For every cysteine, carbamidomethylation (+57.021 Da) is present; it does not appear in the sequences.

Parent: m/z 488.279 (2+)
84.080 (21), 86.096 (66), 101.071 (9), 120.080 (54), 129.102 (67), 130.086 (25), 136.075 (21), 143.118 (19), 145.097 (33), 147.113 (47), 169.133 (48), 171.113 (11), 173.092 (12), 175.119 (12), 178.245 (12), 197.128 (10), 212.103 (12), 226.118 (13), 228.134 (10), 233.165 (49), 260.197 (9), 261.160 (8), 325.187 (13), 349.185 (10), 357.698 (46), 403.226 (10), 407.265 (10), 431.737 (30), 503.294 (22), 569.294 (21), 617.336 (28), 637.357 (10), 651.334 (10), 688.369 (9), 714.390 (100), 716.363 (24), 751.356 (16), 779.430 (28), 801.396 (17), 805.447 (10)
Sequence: KPEVDFIK
Match confidence: 0.90
Formula: C46H74N10O13 | Monoisotopic mass: 974.5437 Da | Explained intensity: 36% | Bond coverage: 3 of 7 | Neutral mass: 974.543 Da | Residues whose order the peaks leave open: K1-D5
Fragment ions: {"y_1 +K": 147.11, "y_2 +I": 260.20, "y_3 +F": 407.27, "b_5": 569.29, "b_6 +F": 716.36, "y_1-H2O": 129.10, "y_1-NH3": 130.09, "a_6": 688.37, "imm. K-NH3": 84.08, "imm. L/I": 86.10, "imm. F": 120.08}

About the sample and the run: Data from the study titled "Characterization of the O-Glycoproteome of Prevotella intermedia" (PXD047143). Species of origin: Prevotella intermedia ATCC 25611 = DSM 20706. Recorded for this sample: strain: ATCC 25611. Protein digestion was performed with trypsin. The measurements were made on Orbitrap Fusion Lumos.